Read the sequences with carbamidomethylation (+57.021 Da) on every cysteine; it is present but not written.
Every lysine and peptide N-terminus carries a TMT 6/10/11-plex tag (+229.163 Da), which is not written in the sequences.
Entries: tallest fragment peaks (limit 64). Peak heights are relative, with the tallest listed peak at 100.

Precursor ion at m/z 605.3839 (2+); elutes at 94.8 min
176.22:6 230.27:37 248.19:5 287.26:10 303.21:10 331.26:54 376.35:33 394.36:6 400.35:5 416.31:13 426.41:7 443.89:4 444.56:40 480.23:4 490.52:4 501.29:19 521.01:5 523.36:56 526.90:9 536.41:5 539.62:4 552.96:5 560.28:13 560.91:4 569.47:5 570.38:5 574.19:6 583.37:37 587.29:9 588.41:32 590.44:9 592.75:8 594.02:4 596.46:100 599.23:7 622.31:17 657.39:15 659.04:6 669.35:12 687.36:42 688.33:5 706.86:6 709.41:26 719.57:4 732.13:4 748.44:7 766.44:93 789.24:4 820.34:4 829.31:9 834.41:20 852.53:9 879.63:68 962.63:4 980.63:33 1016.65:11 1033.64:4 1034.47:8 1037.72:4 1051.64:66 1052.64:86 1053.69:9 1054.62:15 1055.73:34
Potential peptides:
#1 TLGSVFK 99%
Chemical formula: C51[13C]8H98N10[15N]2O14
Calculated monoisotopic mass: 1208.7535 Da
Intensity explained: 52%
Bonds covered: 6 of 6
From protein: Nucleoside phosphatase GDA1/CD39 (PAPYR_6333, A0ABQ8UFK8)
Protein positions: 33-39
Organism: Paratrimastix pyriformis
Matched peaks:
303.21 a1
331.26 b1
376.35 y1
416.31 a2
426.41 b2-H2O
501.29 b3
523.36 y2
560.28 a4
588.41 b4
596.46 parent-H2O++
622.31 y3
669.35 b5-H2O
687.36 b5
688.33 b5 M+1
709.41 y4
748.44 y5-H2O
766.44 y5
834.41 b6
879.63 y6

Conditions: The biological material was derived from Paratrimastix pyriformis. Sample conditions: material: cells; tmt channels: differential centrifugation subcellular fractions (LOPIT). The sample was digested using trypsin. Acquired on Orbitrap Fusion with CID. Fragment m/z values are accurate only to about 0.5.